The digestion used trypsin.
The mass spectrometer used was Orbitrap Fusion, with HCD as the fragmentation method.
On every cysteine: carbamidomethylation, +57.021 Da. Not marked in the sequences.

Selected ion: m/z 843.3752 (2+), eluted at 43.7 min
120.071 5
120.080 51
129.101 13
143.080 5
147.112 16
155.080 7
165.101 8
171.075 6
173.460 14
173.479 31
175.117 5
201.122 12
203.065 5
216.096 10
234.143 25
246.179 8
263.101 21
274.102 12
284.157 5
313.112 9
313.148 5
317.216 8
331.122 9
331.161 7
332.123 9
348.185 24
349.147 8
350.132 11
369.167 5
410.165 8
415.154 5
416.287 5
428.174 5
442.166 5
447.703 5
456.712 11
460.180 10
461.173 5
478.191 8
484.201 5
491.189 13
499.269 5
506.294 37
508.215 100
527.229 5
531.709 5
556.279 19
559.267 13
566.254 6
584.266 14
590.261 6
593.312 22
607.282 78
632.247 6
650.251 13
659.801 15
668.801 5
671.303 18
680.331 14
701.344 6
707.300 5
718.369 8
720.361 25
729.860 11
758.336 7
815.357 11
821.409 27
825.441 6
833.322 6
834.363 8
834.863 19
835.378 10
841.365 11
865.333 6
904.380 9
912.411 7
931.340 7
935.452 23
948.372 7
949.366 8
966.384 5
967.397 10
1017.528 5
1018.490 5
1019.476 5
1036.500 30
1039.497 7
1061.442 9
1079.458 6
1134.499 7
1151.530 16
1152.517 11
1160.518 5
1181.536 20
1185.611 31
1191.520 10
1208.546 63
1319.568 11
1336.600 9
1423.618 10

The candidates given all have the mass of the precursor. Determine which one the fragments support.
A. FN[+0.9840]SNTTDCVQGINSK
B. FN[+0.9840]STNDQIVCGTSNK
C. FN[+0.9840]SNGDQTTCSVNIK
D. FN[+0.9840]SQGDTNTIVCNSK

D (FN[+0.9840]SQGDTNTIVCNSK).

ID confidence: confident
Annotation:
- y1, 147.112
- y2, 234.143
- y3, 348.185
- y4, 508.215
- y5, 607.282
- y6, 720.361
- y7, 821.409
- y8, 935.452
- y9, 1036.500
- y10, 1151.530
- y11, 1208.546
- y12, 1336.600
- y12(2+), 668.801
- b2, 263.101
- b3, 350.132
- b4, 478.191
- b8, 865.333
- b9, 966.384
- b10, 1079.458
- y1-H2O, 129.101
- y3-NH3, 331.161
- y4-NH3, 491.189
- y5-NH3, 590.261
- y9-H2O, 1018.490
- y9-NH3, 1019.476
- y10-NH3, 1134.499
- y11-NH3, 1191.520
- y12-NH3, 1319.568
- y12-H2O(2+), 659.801
- b3-H2O, 332.123
- b4-H2O, 460.180
- b9-H2O, 948.372
- b10-H2O, 1061.442
- b11-H2O, 1160.518
- precursor-H2O(2+), 834.363
- precursor-NH3(2+), 834.863
- internal N[+0.9840]S, 203.065
- internal SQ, 216.096
- internal GDT, 274.102
- internal N[+0.9840]SQ-H2O, 313.112
- internal N[+0.9840]SQ, 331.122
- imm F, 120.080